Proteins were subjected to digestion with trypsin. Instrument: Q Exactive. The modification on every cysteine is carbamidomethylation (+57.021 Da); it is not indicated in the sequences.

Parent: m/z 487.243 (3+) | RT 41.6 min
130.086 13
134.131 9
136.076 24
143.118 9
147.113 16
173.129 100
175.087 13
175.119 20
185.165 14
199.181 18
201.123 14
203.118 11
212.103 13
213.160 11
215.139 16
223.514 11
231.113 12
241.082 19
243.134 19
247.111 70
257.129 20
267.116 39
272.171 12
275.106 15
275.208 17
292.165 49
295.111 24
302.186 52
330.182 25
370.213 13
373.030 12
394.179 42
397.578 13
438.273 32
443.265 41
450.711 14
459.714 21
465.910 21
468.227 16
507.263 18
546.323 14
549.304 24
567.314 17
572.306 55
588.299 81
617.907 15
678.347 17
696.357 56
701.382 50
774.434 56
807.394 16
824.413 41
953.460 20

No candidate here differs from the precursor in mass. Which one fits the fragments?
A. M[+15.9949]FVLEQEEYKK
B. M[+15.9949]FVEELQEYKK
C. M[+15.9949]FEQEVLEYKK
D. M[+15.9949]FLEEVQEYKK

Candidate A. b and y ions matched: 10 for A, 6 for B, 5 for C and 5 for D.

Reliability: very high, 99%
Matched peaks: 130.09: y1-NH3, 136.08: immonium Y, 147.11: y1, 231.11: b2-CH4SO, 267.12: a2, 275.21: y2, 295.11: b2, 330.18: b3-CH4SO, 394.18: b3, 438.27: y3, 443.27: b4-CH4SO, 465.91: parent-CH4SO^3+, 468.23: y7-H2O^2+, 507.26: b4, 549.30: y4-H2O, 567.31: y4, 572.31: b5-CH4SO, 678.35: y5-H2O, 696.36: y5, 807.39: y6-NH3, 824.41: y6, 953.46: y7